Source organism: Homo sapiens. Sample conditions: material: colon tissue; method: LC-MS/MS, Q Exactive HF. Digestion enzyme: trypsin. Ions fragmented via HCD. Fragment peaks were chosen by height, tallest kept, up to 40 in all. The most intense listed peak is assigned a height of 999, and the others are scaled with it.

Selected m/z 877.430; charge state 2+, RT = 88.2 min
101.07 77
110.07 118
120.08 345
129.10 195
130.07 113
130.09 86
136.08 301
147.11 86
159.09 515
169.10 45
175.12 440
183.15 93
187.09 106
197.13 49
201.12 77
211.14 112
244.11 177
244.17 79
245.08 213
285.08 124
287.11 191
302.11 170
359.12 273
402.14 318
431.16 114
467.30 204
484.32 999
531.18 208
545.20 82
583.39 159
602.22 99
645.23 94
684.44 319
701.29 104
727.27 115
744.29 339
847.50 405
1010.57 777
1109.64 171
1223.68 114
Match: [Carbamyl]-GWDENVYYTVPLVR, 0.99
Modified residues: carbamylation on the N-terminus | Explained intensity: 76% | Protein match: Protein NipSnap homolog 1 (NIPSNAP1, Q9BPW8) | Residues: 255-268 | Protein's organism: Homo sapiens
Assignments: 484.32 -> y4 | 1010.57 -> y8 | 159.09 -> Imm-W | 175.12 -> y1 | 847.50 -> y7 | 744.29 -> b6 | 684.44 -> y6 | 402.14 -> b3 | 136.08 -> Imm-Y | 245.08 -> int DE | 531.18 -> b4 | 467.30 -> y4-NH3 | 287.11 -> b2 | 1109.64 -> y9 | 302.11 -> int WD | 583.39 -> y5 | 727.27 -> b6-NH3 | 1223.68 -> y10 | 431.16 -> int WDE | 211.14 -> int PL | 645.23 -> b5 | 183.15 -> int PL-CO | 545.20 -> int WDEN | 201.12 -> int TV | 197.13 -> int VP